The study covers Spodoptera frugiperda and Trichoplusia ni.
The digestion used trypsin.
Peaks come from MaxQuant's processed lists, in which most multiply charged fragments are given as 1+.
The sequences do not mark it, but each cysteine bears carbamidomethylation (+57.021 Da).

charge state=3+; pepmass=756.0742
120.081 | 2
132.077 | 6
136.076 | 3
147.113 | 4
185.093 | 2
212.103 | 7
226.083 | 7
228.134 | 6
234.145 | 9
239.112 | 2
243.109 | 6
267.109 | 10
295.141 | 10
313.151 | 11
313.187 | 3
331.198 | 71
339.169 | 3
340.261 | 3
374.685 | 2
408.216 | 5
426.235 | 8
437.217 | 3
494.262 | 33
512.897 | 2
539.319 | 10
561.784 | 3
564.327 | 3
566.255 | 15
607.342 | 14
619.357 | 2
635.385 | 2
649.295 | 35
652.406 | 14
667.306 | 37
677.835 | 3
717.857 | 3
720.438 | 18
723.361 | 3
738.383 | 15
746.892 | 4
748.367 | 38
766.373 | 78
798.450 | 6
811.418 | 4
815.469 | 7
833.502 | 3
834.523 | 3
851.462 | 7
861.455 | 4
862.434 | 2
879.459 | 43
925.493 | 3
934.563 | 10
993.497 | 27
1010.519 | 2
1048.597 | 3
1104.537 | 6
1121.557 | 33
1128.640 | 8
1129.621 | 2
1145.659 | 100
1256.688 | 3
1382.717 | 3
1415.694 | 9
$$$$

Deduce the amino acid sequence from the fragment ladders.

The precursor m/z of 756.0742 at charge 3+ translates to a neutral mass of 2265.201 Da.

In the y series, reading runs from the C-terminus and begins at water plus a proton (19.018):
y1 147.113: +128.095 = K
y2 234.145: +87.032 = S
y3 331.198: +97.053 = P
y4 494.262: +163.064 = Y
y5 607.342: +113.080 = L/I
y? 934.563: +327.221 = a gap (residues unknown)
y? 1048.597: +114.034 = N
y? 1145.659: +97.062 = P
Delta mass, final y ion to intact peptide (MH+): 1120.55 = a gap (residues unknown)

b series, reading in from the N-terminus, initial value a proton (1.007):
b2 267.109: +266.102 = a gap that may be E + H (this step gives no order)
b4 437.217: +170.108 = a gap that may be A + V, or G + L/I (this step gives no order)
b5 566.255: +129.038 = E
b6 667.306: +101.051 = T
b7 766.373: +99.067 = V
b8 879.459: +113.086 = L/I
b9 993.497: +114.038 = N
b10 1121.557: +128.060 = Q

Putting the steps together: [266.102 Da][170.108 Da]ETVLNQPN[327.221 Da]LYPSK. This is not a full sequence. Leu and Ile weigh the same, so both are written L.

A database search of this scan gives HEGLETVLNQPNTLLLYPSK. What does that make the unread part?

The gap of 266.102 is HE, calculated 266.102.
The gap of 170.108 is GL, calculated 170.106.
The gap of 327.221 is TLL, calculated 327.216.
Peptide mass: 2265.200 Da (calculated).

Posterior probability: 99%
Ion assignments: imm(Y) (136.076); y(1) (147.113); internal-PS (185.093); internal-PN (212.103); internal-LN (228.134); y(2) (234.145); a(2) (239.112); internal-NQ (243.109); b(2) (267.109); internal-PNT-H2O (295.141); internal-PNT (313.151); y(3)-H2O (313.187); y(3) (331.198); internal-LLL (340.261); b(7)-H2O 2+ (374.685); internal-PNTL (426.235); b(4) (437.217); y(4) (494.262); internal-PNTLL (539.319); y(10)-H2O 2+ (564.327); b(5) (566.255); y(5) (607.342); b(6)-H2O (649.295); internal-PNTLLL (652.406); b(6) (667.306); a(7) (738.383); b(7)-H2O (748.367); b(7) (766.373); a(8) (851.462); b(8)-H2O (861.455); b(8) (879.459); y(8) (934.563); b(9) (993.497); y(9) (1048.597); b(10)-NH3 (1104.537); b(10) (1121.557); y(10)-NH3 (1128.640); y(10) (1145.659); y(11)-NH3 (1256.688); b(13)-H2O (1415.694)